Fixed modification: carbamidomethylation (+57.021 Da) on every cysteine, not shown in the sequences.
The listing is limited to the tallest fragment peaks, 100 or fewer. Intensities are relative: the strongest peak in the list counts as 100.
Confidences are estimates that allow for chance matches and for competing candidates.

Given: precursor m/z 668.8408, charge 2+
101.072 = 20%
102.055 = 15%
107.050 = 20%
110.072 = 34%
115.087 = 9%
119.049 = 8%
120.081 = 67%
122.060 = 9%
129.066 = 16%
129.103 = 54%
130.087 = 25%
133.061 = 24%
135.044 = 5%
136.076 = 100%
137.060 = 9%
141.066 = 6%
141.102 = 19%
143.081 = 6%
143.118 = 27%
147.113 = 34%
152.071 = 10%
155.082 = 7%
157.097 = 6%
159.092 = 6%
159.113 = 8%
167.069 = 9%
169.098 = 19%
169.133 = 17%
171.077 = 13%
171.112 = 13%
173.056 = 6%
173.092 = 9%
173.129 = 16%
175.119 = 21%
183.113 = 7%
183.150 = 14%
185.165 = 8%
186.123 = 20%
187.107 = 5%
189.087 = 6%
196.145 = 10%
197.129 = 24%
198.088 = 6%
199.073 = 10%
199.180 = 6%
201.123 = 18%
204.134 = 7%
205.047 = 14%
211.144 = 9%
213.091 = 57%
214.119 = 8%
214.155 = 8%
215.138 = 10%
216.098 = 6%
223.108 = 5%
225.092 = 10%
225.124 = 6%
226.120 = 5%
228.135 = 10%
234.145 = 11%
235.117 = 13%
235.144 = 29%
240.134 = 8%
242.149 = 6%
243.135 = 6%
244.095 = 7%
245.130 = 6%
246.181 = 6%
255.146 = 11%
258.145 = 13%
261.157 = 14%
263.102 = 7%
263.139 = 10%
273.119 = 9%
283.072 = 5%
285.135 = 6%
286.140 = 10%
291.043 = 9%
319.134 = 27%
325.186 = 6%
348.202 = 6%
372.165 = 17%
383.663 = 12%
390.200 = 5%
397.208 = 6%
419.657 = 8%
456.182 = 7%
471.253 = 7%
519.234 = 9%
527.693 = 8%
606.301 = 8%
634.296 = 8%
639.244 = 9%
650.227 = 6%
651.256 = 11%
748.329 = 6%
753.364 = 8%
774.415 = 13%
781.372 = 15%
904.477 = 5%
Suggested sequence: DGIFDTSLQNVK
Match confidence: 90%
PTMs: none | Molecular formula: C58H93N15O21 | Calculated monoisotopic mass: 1335.6670 Da | Error: +0.0 ppm | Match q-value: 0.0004 | Protein: Exocyst complex component SEC3 (SEC3, P33332) | Position in protein: 1182-1193 | Precursor neutral mass: 1335.667 Da
Peak annotations: 101.07 [immonium Q], 120.08 [immonium F], 129.10 [y1-H2O], 130.09 [y1-NH3], 147.11 [y1], 173.06 [b2], 246.18 [y2], 258.15 [a3], 286.14 [b3], 471.25 [y4-NH3], 904.48 [y8]

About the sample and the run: Material from Saccharomyces cerevisiae was analysed. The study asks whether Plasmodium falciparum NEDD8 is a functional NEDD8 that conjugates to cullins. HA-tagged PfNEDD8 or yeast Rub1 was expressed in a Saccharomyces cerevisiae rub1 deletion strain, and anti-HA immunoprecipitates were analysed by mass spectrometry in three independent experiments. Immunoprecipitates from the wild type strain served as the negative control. Experimental condition: strain: BY4741; material: anti-HA immunoprecipitate of cell lysate; genotype: rub1 deletion expressing HA-tagged P. falciparum NEDD8; treatment: anti-HA immunoprecipitation; medium: YPD; extract: in-gel tryptic digest. Protein cleavage by trypsin. The mass spectrometer used was Q Exactive HF, with HCD as the fragmentation method.